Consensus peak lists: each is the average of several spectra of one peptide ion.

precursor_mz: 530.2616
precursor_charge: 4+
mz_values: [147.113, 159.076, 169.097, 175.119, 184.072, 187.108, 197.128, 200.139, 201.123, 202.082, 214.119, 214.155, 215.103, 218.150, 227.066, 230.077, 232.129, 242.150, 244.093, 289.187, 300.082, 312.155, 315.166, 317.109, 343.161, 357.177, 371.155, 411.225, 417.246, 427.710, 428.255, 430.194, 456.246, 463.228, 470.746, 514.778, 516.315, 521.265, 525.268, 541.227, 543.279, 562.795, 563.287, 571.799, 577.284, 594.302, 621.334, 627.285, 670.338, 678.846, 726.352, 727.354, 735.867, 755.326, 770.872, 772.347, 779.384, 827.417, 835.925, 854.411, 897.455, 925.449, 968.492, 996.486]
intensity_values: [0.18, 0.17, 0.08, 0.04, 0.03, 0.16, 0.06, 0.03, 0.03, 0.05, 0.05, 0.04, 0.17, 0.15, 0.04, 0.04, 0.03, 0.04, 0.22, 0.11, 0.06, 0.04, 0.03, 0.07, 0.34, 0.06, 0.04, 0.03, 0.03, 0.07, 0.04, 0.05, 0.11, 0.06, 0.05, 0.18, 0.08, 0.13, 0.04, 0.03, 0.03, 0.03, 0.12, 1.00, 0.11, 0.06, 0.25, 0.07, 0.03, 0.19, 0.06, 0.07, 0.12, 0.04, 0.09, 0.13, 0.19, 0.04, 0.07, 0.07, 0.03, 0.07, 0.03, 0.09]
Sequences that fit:
- VDQLSNDVNAM(cam)RSDVQAAK, 0.85
- VDQLSNDVNAMRSD(cam)VQAAK, 0.15
The fragments leave the site open.
Elemental formula: C85H144N28O33S
Monoisotopic mass: 2117.0171 Da
Matched intensity: 30%
Bond coverage: 10 of 18
From protein: Major outer membrane lipoprotein Lpp (lpp, P69776)
Species: Escherichia coli
Residues the ladder does not order: V1-D2, N6-D7, V8-D14
Peak identities under the best match: 147.11 -> y1, 218.15 -> y2, 289.19 -> y3, 417.25 -> y4, 516.32 -> y5, 215.10 -> b2, 343.16 -> b3, 456.25 -> b4, 543.28 -> b5, 772.35 -> b7, 200.14 -> y2-H2O, 201.12 -> y2-NH3, 525.27 -> b5-H2O, 755.33 -> b7-NH3, 187.11 -> a2, 315.17 -> a3, 428.26 -> a4, 317.11 -> int SND, 357.18 -> int DQL, 430.19 -> int LSND

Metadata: Taxon: Escherichia coli. The fragmentation method was HCD.